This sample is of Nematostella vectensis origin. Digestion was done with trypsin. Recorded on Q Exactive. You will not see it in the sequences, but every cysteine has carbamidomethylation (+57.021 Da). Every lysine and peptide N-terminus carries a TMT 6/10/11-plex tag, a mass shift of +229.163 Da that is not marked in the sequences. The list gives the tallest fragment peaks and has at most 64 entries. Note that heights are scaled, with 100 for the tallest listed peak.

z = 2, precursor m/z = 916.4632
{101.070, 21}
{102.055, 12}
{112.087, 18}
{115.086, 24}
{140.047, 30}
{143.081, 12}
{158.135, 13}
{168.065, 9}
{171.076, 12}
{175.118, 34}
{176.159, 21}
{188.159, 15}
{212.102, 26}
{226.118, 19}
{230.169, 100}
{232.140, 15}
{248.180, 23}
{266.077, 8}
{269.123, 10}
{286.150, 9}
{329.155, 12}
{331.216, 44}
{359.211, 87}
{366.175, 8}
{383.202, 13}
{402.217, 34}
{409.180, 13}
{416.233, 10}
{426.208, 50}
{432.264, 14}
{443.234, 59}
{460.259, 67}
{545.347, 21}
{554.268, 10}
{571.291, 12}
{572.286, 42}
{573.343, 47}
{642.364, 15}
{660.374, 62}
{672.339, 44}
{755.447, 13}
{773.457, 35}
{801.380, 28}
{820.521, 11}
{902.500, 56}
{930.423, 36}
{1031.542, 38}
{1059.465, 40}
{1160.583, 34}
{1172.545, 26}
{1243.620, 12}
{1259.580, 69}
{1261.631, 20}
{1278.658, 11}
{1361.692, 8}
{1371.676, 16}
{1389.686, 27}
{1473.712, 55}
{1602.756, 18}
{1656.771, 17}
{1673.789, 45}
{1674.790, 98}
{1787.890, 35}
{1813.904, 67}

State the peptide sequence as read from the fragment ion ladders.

The neutral mass is 1830.912 Da for the 2+ precursor at m/z 916.4632.

For the y series, read from the C-terminus and start from water plus a proton (19.018):
y1 175.118: +156.100 = R
y2 232.140: +57.022 = G
y4 443.234: +211.094 = a gap that may be N + P (this step gives no order)
y5 571.291: +128.057 = Q
y6 672.339: +101.048 = T
y7 801.380: +129.041 = E
y8 930.423: +129.043 = E
y9 1059.465: +129.042 = E
y10 1172.545: +113.080 = L/I
y11 1259.580: +87.035 = S
y13 1473.712: +214.132 = a gap that may be L/I + T (this step gives no order)
Going from the last y ion to the whole peptide (MH+): 358.21 = E with the terminal +229.16

For the b series, read from the N-terminus and start from a proton (1.007):
b1 359.211: +358.204 = E with the terminal +229.16
b2 460.259: +101.048 = T
b3 573.343: +113.084 = L/I
b4 660.374: +87.031 = S
b5 773.457: +113.083 = L/I
b6 902.500: +129.043 = E
b7 1031.542: +129.042 = E
b8 1160.583: +129.041 = E
b9 1261.631: +101.048 = T
b10 1389.686: +128.055 = Q

From these steps alone: ETLSLEEETQ[gap 211.094]GR. L is written for L/I.

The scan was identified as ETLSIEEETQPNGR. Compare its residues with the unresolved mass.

PN accounts for the 211.094 gap (calc. 211.096).
Calculated mass 1830.916 Da; observed 1830.912 Da.

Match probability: 0.99
Fragment annotation: [(175.12, "y1"), (232.14, "y2"), (443.23, "y4"), (571.29, "y5"), (672.34, "y6"), (801.38, "y7"), (930.42, "y8"), (1059.47, "y9"), (1172.55, "y10"), (1259.58, "y11"), (1473.71, "y13"), (359.21, "b1"), (460.26, "b2"), (573.34, "b3"), (660.37, "b4"), (773.46, "b5"), (902.50, "b6"), (1031.54, "b7"), (1160.58, "b8"), (1261.63, "b9"), (1389.69, "b10"), (329.16, "y3-NH3"), (426.21, "y4-NH3"), (554.27, "y5-NH3"), (642.36, "b4-H2O"), (755.45, "b5-H2O"), (1243.62, "b9-H2O"), (1371.68, "b10-H2O"), (331.22, "a1"), (432.26, "a2"), (545.35, "a3"), (1361.69, "a10"), (212.10, "int(PN)"), (226.12, "int(QP)"), (269.12, "int(PNG)"), (101.07, "imm(Q)"), (102.06, "imm(E)"), (112.09, "imm(R-NH3)"), (230.17, "tag ion")]